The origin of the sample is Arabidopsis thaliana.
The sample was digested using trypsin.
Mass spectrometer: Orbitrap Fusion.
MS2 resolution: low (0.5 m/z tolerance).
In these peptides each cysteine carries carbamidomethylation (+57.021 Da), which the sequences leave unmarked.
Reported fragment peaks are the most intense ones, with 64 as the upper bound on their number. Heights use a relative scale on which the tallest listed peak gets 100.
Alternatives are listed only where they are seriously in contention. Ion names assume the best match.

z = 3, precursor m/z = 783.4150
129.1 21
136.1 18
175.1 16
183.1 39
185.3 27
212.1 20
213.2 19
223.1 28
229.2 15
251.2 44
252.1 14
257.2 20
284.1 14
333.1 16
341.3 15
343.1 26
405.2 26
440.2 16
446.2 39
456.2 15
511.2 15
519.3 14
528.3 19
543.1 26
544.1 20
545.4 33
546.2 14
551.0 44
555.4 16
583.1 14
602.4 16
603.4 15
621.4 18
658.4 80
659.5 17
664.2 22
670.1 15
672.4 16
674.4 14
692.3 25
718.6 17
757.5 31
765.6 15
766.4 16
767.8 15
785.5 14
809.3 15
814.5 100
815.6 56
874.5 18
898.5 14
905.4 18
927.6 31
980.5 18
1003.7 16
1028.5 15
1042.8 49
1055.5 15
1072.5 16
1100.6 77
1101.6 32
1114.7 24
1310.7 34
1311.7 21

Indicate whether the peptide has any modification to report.
No, none.

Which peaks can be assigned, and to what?
136.1 imm. Y, 175.1 y1, 223.1 a2, 229.2 y2-NH3, 251.2 b2, 333.1 y3, 446.2 y4, 528.3 y5-NH3, 545.4 y5, 621.4 y12++, 658.4 y6, 659.5 y6 iso1, 692.3 b6, 757.5 y7, 767.8 b15++, 814.5 y8, 815.6 y8 iso1, 874.5 b8-H2O, 927.6 y9, 1042.8 y10

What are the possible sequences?
SYVPNMISGASQADIGVLVISAR - 99%

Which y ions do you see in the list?
y1, y3, y4, y5, y6, y7, y8, y9, y10 and y12.